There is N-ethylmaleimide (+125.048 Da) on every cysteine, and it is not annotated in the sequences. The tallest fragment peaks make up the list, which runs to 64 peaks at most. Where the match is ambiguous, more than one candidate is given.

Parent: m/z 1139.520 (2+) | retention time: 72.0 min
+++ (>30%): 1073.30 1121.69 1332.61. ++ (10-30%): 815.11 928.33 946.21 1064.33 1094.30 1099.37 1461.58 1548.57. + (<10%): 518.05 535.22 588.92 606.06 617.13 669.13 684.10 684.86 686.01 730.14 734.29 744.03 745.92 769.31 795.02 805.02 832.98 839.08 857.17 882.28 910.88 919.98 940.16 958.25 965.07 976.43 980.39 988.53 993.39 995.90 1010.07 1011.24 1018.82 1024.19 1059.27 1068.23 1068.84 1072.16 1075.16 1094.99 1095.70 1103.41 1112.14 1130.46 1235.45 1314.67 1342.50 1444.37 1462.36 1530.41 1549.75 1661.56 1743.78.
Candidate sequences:
1. IGCFALSEPGNGSDAGAASTTAR (99%)
Intensity explained: 44% | Cleavages seen: 9 of 22 | Species: Mus musculus | Measured neutral mass: 2277.025 Da | Order not shown by the fragments: I1-A5, G10-N11, G12-A15, G16-A17, S19-R23
Assignments:
1332.61,y15
1548.57,y17
946.21,b8
928.33,b8-H2O
1461.58,y16
1064.33,y12
1661.56,y18
606.06,y6
617.13,b5
535.22,y5
1130.46,parent-H2O 2+
1743.78,b18
730.14,b6
1235.45,y14
1549.75,y17 13C
1530.41,y17-H2O
734.29,y8

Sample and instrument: Proteolysis: trypsin. Data were collected with CID fragmentation on Orbitrap Fusion Lumos. Fragment m/z values are accurate only to about 0.5.